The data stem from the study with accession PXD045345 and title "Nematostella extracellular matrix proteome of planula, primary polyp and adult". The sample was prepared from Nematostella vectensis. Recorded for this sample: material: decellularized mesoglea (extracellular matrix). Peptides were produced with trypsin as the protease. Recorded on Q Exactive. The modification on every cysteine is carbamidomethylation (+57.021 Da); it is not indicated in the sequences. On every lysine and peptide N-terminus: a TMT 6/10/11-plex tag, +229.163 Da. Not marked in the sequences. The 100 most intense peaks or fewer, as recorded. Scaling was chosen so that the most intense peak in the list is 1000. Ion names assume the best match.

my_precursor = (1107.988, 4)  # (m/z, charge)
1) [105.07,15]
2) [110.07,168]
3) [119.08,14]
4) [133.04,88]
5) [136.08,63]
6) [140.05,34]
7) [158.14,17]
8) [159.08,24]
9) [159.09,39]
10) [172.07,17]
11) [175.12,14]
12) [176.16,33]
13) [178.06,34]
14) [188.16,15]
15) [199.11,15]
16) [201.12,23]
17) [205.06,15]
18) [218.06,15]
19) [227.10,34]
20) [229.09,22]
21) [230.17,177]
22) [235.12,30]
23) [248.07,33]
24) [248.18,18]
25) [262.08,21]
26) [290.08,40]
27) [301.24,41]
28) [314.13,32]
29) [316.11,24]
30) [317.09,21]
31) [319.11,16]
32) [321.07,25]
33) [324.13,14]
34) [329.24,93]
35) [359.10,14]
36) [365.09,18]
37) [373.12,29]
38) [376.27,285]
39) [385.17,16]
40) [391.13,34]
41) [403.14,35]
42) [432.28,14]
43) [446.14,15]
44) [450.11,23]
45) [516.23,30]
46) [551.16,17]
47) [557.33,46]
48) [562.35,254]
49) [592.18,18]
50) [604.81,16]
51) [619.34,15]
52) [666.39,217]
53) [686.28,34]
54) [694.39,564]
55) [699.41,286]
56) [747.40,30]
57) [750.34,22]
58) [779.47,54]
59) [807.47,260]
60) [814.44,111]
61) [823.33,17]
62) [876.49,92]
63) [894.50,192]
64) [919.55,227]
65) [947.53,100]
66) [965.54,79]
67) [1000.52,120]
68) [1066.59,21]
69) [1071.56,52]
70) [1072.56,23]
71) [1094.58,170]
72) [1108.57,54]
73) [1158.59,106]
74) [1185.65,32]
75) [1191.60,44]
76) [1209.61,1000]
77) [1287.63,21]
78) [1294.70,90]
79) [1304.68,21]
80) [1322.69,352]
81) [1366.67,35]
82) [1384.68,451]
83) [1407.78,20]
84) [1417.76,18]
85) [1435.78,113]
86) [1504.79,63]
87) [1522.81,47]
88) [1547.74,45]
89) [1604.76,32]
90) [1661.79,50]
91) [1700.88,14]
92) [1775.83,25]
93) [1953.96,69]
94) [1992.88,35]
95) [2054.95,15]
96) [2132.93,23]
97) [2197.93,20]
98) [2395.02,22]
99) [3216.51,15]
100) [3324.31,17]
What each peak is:
- y1, 376.27
- y2, 562.35
- y3, 699.41
- y4, 814.44
- y5, 1000.52
- y6, 1071.56
- y7, 1158.59
- y8, 1287.63
- y9, 1384.68
- y10, 1547.74
- y11, 1604.76
- y12, 1661.79
- y13, 1775.83
- y15, 1992.88
- b1, 329.24
- b3, 557.33
- b4, 694.39
- b5, 807.47
- b6, 894.50
- b7, 965.54
- b8, 1094.58
- b9, 1209.61
- b10, 1322.69
- b11, 1435.78
- b12, 1522.81
- y9-H2O, 1366.67
- y17-CH4SO, 2132.93
- b6-H2O, 876.49
- b7-H2O, 947.53
- b9-H2O, 1191.60
- b10-H2O, 1304.68
- b11-H2O, 1417.76
- b12-H2O, 1504.79
- b16-H2O, 2054.95
- a1, 301.24
- a2, 432.28
- a4, 666.39
- a5, 779.47
- a8, 1066.59
- a10, 1294.70
- a11, 1407.78
- internal SA, 159.08
- internal NG, 172.07
- internal PE-CO, 199.11
- internal IS, 201.12
- internal GM[+15.9949], 205.06
- internal CG, 218.06
- internal PE, 227.10
- internal NGG, 229.09
- internal PH, 235.12
- internal SC, 248.07
- internal TC, 262.08
- internal CE, 290.08
- internal PES, 314.13
- internal AED, 316.11
- internal TCG, 319.11
- internal CC, 321.07
- internal CGM[+15.9949], 365.09
- internal CET-H2O, 373.12
- internal PESA, 385.17
- internal CET, 391.13
- internal SAED, 403.14
- internal CCE, 450.11
- internal CCET, 551.16
- internal PESAWD, 686.28
- Imm-H, 110.07
- Imm-C(cam), 133.04
- Imm-Y, 136.08
- Imm-W, 159.09
- whole tag, 230.17
- y6+i, 1072.56
Suggested sequence: VMPHISAEDLLSCCETCGM[+15.9949]GCNGGYPESAWDHWK - 0.99
Share of listed intensity explained: 89%
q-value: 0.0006
Source protein: Peptidase C1A papain C-terminal domain-containing protein (NEMVEDRAFT_v1g191860, A7SNX0)
Residues: 53-86
Protein's organism: Nematostella vectensis
Measured neutral mass: 4427.923 Da